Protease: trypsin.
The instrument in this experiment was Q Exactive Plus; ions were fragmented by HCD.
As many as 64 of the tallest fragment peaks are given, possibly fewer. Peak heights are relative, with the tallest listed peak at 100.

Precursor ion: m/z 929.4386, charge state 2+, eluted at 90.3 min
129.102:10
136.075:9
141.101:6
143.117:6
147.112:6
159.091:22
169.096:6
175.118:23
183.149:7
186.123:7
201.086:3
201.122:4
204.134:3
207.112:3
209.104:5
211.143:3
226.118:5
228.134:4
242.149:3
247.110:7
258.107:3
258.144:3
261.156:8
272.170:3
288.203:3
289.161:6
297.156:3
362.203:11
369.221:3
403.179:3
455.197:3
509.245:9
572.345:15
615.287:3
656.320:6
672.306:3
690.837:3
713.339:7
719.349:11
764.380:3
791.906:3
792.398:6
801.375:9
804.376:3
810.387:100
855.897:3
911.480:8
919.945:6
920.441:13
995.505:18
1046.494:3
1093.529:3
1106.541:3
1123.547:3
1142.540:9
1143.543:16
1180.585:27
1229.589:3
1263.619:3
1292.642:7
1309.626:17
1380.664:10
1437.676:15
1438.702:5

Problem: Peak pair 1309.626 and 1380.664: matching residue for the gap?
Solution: The spacing comes out at 71.038. That corresponds to alanine (A), residue mass 71.037.

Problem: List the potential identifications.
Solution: FSWGAEGQK(cam)PGFGYGGR
Estimated probability: 90%

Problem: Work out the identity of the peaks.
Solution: y_1 175.118 | y_3 289.161 | y_5 509.245 | y_6 656.320 | y_7 713.339 | y_8 810.387 | y_9 995.505 | y_11 1180.585 | y_12 1309.626 | y_13 1380.664 | y_13^2 690.837 | y_14 1437.676 | y_14^2 719.349 | y_16^2 855.897 | y_10-17 1106.541 | b_3-18 403.179 | a_2 207.112 | internal AE 201.086 | internal GAE 258.107 | imm Y 136.075 | imm W 159.091

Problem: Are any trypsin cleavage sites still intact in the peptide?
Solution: No, none.

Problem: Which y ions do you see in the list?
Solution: y1, y3, y5, y6, y7, y8, y9, y11, y12, y13, y14 and y16.

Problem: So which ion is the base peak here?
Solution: The m/z 810.387 peak is y_8, meaning the last 8 residues (PGFGYGGR), charge 1+.